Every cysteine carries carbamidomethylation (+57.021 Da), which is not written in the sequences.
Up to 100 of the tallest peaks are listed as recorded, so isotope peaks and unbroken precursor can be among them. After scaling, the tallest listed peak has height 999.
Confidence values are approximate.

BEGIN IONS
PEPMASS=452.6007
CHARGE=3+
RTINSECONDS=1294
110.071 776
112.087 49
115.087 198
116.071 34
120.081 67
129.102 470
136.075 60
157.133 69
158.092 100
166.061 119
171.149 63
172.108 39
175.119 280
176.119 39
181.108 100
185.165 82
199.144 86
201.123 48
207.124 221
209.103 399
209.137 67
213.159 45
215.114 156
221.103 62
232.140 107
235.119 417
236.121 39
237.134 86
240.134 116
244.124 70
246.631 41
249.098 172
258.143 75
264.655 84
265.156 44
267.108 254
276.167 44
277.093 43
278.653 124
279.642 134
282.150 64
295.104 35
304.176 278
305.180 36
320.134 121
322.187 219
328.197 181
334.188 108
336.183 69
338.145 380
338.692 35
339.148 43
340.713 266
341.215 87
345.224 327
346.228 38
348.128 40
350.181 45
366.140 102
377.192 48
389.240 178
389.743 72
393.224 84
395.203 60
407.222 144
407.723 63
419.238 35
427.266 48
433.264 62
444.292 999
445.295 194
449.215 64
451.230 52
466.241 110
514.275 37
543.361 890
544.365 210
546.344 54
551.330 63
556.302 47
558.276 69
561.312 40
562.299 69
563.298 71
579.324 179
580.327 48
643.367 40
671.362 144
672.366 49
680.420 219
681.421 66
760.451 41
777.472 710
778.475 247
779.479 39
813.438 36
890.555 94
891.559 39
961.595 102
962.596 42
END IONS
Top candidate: KEHAIPHVVLGR
Probability correct: 0.99
PTMs: none
Formula: C61H102N20O15
Bonds covered: 10 of 11
Residues the ladder does not order: K1-E2
Marked peaks: 110.071 -> H immonium, 112.087 -> R-NH3 immonium, 158.092 -> y_1-NH3+, 171.149 -> int VV-CO, 175.119 -> y_1+, 181.108 -> int HA-CO, 185.165 -> int VL-CO, 199.144 -> int VV, 207.124 -> int PH-CO, 209.103 -> int HA, 209.137 -> int HV-CO, 213.159 -> int VL, 215.114 -> y_2-NH3+, 232.140 -> y_2+, 235.119 -> int PH, 236.121 -> int PH iso1, 237.134 -> int HV, 240.134 -> b_2-H2O+, 249.098 -> int EH-H2O, 258.143 -> b_2+, 267.108 -> int EH, 320.134 -> int EHA-H2O, 322.187 -> int HAI, 328.197 -> y_3-NH3+, 334.188 -> int PHV, 338.145 -> int EHA, 338.692 -> b_6++, 339.148 -> int EHA iso1, 340.713 -> y_6++, 341.215 -> y_6++ iso1, 345.224 -> y_3+, 346.228 -> y_3+ iso1, 377.192 -> b_3-H2O+, 389.240 -> y_7++, 389.743 -> y_7++ iso1, 395.203 -> b_3+, 407.222 -> b_7++, 407.723 -> b_7++ iso1, 419.238 -> int HAIP, 427.266 -> y_4-NH3+, 444.292 -> y_4+, 445.295 -> y_4+ iso1, 449.215 -> b_4-NH3+, 451.230 -> int EHAI, 466.241 -> b_4+, 543.361 -> y_5+, 544.365 -> y_5+ iso1, 551.330 -> a_5+, 561.312 -> b_5-H2O+, 562.299 -> b_5-NH3+, 579.324 -> b_5+, 580.327 -> b_5+ iso1, 680.420 -> y_6+, 681.421 -> y_6+ iso1, 760.451 -> y_7-NH3+, 777.472 -> y_7+, 778.475 -> y_7+ iso1, 779.479 -> y_7+ iso2, 813.438 -> b_7+, 890.555 -> y_8+, 891.559 -> y_8+ iso1, 961.595 -> y_9+, 962.596 -> y_9+ iso1

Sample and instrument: Precursor fragmentation: HCD. The peptides are synthetic standards.